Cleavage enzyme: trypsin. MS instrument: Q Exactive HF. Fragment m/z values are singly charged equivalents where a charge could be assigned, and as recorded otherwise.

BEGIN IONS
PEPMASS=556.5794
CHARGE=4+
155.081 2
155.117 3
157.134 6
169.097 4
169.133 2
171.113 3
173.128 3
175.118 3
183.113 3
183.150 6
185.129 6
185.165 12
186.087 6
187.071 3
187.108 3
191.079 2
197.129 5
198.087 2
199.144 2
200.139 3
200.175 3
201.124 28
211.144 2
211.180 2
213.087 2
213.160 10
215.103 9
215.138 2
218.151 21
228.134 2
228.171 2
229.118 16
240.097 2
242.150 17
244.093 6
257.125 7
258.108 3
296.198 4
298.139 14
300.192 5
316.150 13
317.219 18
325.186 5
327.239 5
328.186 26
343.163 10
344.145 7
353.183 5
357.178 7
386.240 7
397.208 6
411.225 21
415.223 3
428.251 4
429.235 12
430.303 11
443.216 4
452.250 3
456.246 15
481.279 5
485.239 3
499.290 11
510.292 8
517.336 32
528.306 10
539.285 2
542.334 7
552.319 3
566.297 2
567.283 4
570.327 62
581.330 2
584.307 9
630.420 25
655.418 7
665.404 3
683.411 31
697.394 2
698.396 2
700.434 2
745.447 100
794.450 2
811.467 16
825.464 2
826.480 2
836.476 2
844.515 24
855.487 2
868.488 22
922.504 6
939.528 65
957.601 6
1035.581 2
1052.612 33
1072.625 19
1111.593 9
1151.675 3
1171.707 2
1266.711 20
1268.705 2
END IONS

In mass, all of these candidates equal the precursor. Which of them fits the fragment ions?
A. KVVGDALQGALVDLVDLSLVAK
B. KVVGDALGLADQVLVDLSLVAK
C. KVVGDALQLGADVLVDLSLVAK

Option A.

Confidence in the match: almost certain, 99%
Peaks accounted for:
mz,ion
155.117,b3-H2O^2+
157.134,internal-AL-CO
171.113,internal-VA
185.129,internal-AL
185.165,internal-LV-CO
186.087,internal-QG
187.071,internal-DA
187.108,internal-VD-CO
199.144,internal-VV
200.139,y2-H2O
200.175,a2
201.124,y2-NH3
211.144,b2-NH3
213.160,internal-LV
215.103,internal-VD
218.151,y2
228.171,b2
229.118,internal-DL
242.150,internal-LQ
244.093,internal-GDA
257.125,internal-QGA
298.139,internal-DLS-H2O
300.192,y3-NH3
316.150,internal-DLS
317.219,y3
327.239,b3
328.186,internal-LVD
343.163,internal-VGDA
357.178,internal-GDAL
415.223,internal-VDLS
429.235,internal-DLSL
430.303,y4
443.216,internal-DLVD
481.279,b5-H2O
499.290,b5
517.336,y5
528.306,y10-NH3^2+
542.334,a6
552.319,precursor-NH3^4+
570.327,b6
630.420,y6
655.418,a7
665.404,b7-H2O
683.411,b7
745.447,y7
794.450,b8-NH3
811.467,b8
844.515,y8
868.488,b9
922.504,b10-NH3
939.528,b10
957.601,y9
1035.581,b11-NH3
1052.612,b11
1072.625,y10
1151.675,b12
1266.711,b13